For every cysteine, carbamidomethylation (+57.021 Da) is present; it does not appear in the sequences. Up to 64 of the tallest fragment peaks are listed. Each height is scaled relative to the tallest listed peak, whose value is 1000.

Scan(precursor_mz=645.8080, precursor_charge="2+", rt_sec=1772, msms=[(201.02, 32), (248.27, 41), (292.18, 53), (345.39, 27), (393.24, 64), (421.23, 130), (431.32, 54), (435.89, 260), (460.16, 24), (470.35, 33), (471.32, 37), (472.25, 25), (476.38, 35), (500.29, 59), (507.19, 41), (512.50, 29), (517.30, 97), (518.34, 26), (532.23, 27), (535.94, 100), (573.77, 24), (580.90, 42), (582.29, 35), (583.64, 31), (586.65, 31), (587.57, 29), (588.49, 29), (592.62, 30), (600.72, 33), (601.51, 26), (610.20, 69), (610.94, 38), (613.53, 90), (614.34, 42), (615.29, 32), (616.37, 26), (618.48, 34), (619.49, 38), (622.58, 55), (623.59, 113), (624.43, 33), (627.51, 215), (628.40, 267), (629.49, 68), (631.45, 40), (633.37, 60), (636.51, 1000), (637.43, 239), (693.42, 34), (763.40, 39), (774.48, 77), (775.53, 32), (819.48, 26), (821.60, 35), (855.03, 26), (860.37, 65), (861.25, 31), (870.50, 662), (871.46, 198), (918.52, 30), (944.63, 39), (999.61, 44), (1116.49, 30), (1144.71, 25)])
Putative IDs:
* GYAEPQGAGDAVR - near certain
Mods: none
Share of listed intensity explained: 57%
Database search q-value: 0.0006
Protein: Metallo-beta-lactamase domain-containing protein 1 (Mblac1, Q8BWY4)
Species: Mus musculus
Neutral mass: 1289.601 Da
Peaks accounted for:
mz,ion
292.18,b(3)
345.39,y(3)
393.24,a(4)
421.23,b(4)
435.89,y(9)^2
517.30,y(5)
535.94,y(11)^2
588.49,y(6)
628.40,y(7)-NH3 or b(6)-H2O
636.51,p-H2O^2
774.48,b(8)
775.53,b(8) iso1
870.50,y(9)
871.46,y(9) iso1
1116.49,b(12)

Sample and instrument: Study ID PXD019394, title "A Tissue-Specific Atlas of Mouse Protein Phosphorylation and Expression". The sample material stems from Mus musculus. Sample conditions: run type: fraction series; material: brain; extract: whole proteome, in-gel tryptic digest; fraction: 10. The enzyme used for digestion was trypsin. Spectra were acquired by CID fragmentation; the instrument was LTQ Orbitrap. Fragment tolerance: 0.5 m/z.